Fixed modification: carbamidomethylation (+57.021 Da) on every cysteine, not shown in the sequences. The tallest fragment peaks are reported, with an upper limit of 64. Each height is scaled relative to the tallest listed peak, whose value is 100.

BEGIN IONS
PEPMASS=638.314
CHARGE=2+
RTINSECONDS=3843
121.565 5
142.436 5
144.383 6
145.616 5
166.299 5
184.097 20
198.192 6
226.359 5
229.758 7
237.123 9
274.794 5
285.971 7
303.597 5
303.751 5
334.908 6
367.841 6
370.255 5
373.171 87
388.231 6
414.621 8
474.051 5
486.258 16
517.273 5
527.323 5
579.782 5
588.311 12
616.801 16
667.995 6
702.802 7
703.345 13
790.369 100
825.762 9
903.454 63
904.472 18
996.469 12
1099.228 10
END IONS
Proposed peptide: SGK(succ)ISDAEVNR
Assignment confidence: near certain, 99%
Competing matches: none
Molecular formula: C51H86N16O22 | Intensity explained: 59% | Cleavages seen: 6 of 10 | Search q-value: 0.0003 | Protein: Mitochondrial-processing peptidase subunit beta (MAS1, P10507) | Position in protein: 365-375 | Precursor neutral mass: 1274.613 Da | Stretches of unproven order: S1-K3, V9-R11
Fragment annotation:
- 790.369: y7
- 373.171: b3
- 903.454: y8
- 486.258: b4
- 703.345: y6
- 588.311: y5
- 388.231: y3
- 517.273: y4

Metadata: Taxonomy: Saccharomyces cerevisiae. The sample: material: mitochondria (mitoplasts); genotype: wild type; extract: anti-succinyllysine enrichment. The protein sample was treated with trypsin for digestion. MS2 spectra: HCD, acquired on LTQ Orbitrap Elite.